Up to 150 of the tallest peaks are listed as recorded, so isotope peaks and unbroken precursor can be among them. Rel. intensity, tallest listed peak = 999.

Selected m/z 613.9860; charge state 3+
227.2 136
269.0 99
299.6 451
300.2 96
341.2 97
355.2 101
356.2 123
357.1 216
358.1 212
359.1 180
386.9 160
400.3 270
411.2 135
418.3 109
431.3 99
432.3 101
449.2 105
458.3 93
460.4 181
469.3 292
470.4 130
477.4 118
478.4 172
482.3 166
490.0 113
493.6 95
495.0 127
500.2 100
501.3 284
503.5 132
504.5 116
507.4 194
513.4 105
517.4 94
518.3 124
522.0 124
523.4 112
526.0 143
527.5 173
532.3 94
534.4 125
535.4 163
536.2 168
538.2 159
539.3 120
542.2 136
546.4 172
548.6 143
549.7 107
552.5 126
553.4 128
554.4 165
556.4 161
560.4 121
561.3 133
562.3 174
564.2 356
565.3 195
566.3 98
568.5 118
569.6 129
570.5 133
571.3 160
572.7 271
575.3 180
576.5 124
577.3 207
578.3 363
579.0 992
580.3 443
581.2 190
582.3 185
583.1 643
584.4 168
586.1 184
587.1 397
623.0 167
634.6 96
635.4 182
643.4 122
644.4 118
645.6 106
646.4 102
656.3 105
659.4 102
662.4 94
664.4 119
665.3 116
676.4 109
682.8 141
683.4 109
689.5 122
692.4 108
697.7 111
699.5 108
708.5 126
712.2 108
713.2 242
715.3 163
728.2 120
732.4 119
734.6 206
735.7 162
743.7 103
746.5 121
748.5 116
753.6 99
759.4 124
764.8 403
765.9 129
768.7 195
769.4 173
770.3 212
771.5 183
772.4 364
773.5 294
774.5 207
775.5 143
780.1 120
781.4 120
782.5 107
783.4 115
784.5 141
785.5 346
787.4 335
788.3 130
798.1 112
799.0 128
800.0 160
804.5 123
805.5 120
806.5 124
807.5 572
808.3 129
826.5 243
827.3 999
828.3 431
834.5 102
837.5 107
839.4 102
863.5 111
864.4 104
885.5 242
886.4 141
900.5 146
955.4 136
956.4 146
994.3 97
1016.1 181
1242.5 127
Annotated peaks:
- y5, 501.3
- y6²⁺, 299.6
- y7, 713.2
- y8, 770.3
- y9, 827.3
- y10, 955.4
- y15²⁺, 807.5
- b2, 227.2
- b6, 772.4
- b7, 885.5
- b8²⁺, 507.4
- b10²⁺, 564.2
- b11, 1242.5
- b15²⁺, 800.0
- y6-H2O, 580.3
- y10²⁺ or b4, 478.4
- y6-H2O M+1, 581.2
- y9 M+1, 828.3
- b7 M+1, 886.4
Candidate: IIK[Label:13C(6)15N(2)]DFM[Oxidation]IQGGDPTGTGR[Label:13C(6)15N(4)] - confident
Formula: C66[13C]12H128N16[15N]6O26S
Calculated mass: 1838.9316 Da
Precursor mass error: +2.5 ppm
Cleavages seen: 9 of 16
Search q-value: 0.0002
Species: Homo sapiens

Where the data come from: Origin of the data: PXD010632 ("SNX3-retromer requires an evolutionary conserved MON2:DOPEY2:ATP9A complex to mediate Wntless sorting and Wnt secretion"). Sample from Homo sapiens. The sample: strain: RPE-1; material: cell lysate; extract: GFP nanotrap immunoprecipitation; silac channels: GFP (light), GFP-SNX3 (medium), GFP-SNX12 (heavy). Protease: trypsin. Fragmentation was carried out by CID, with LTQ Orbitrap Velos as the instrument. Fragment masses are of low resolution, good to about 0.5 m/z.